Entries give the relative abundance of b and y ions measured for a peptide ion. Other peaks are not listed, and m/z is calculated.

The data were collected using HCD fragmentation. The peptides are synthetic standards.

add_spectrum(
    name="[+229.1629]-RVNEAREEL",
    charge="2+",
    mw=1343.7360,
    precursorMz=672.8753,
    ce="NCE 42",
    mass_to_charge=np.array([132.102, 364.716, 386.271, 400.235, 478.285, 542.807, 607.328, 617.325, 728.425, 799.462, 860.411, 959.479]),
    y=np.array([15, 30, 36, 11, 60, 23, 49, 100, 36, 20, 21, 50]),
    ann=["y1", "b4++", "b1", "b5++", "b6++", "b7++", "b8++", "y5", "b4", "b5", "y7", "y8"]
)

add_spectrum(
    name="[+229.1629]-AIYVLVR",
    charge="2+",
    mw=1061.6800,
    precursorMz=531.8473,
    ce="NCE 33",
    mass_to_charge=np.array([175.119, 274.187, 301.207, 387.271, 414.291, 486.340, 577.355, 649.403, 676.423, 762.487, 789.507, 888.576]),
    y=np.array([100, 4, 25, 3, 20, 5, 31, 16, 69, 19, 72, 24]),
    ann=["y1", "y2", "b1", "y3", "b2", "y4", "b3", "y5", "b4", "y6", "b5", "b6"]
)

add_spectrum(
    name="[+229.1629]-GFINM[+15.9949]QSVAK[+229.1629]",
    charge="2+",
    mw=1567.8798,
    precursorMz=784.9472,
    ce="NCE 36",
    mass_to_charge=np.array([287.192, 376.276, 434.260, 447.313, 546.381, 547.344, 633.413, 661.387, 761.472, 808.422, 908.507, 936.481, 1022.550, 1023.513, 1122.582, 1135.634, 1193.619]),
    y=np.array([37, 85, 100, 87, 37, 72, 97, 69, 46, 9, 10, 10, 13, 12, 7, 4, 9]),
    ann=["b1", "y1", "b2", "y2", "y3", "b3", "y4", "b4", "y5", "b5", "y6", "b6", "y7", "b7", "b8", "y8", "b9"]
)

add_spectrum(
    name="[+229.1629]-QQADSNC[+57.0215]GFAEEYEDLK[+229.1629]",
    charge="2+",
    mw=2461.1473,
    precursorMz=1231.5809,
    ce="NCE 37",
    mass_to_charge=np.array([358.229, 376.276, 486.287, 489.360, 557.324, 604.387, 672.351, 733.429, 759.383, 873.426, 896.493, 1025.535, 1033.457, 1090.479, 1154.578, 1225.615, 1237.547, 1308.584, 1372.683, 1429.705, 1437.627, 1566.669, 1589.735]),
    y=np.array([54, 59, 43, 100, 21, 28, 76, 17, 13, 17, 18, 12, 9, 10, 8, 9, 10, 5, 3, 5, 6, 2, 2]),
    ann=["b1", "y1", "b2", "y2", "b3", "y3", "b4", "y4", "b5", "b6", "y5", "y6", "b7", "b8", "y7", "y8", "b9", "b10", "y9", "y10", "b11", "b12", "y11"]
)